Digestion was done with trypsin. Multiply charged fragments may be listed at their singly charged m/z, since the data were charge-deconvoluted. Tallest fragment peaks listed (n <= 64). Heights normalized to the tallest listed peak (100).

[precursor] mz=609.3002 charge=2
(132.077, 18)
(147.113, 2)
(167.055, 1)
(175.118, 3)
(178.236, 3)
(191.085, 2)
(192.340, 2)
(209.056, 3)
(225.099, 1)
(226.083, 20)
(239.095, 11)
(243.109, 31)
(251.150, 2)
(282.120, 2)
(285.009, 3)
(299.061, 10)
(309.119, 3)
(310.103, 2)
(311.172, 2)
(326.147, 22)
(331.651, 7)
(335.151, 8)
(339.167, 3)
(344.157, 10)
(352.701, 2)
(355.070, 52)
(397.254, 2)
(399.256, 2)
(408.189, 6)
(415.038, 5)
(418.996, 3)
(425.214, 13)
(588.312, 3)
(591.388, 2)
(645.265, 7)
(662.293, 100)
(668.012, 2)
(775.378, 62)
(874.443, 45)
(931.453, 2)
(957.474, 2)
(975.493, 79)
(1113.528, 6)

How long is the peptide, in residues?
Peptide length = 10 residues.

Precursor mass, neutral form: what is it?
1216.586 Da [(m/z − 1.00728) × 2].

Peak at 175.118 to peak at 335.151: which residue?
The distance between the peaks is 160.033, which fits the residue mass of cysteine (C) with carbamidomethylation, 160.031.

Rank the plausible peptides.
NQTVLPTEC[Carbamidomethyl]R 0.99

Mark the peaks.
y1	175.118
y2	335.151
y5	662.293
y5^2	331.651
y6	775.378
y7	874.443
y8	975.493
b2	243.109
b3	344.157
y5-17	645.265
y8-18	957.474
b2-18	225.099
b2-17	226.083
b3-18	326.147
b4-18	425.214

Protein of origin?
DNA-directed RNA polymerase subunit beta (LOC113494851, A0A7E5VLE3, Trichoplusia ni), residues 93 to 102.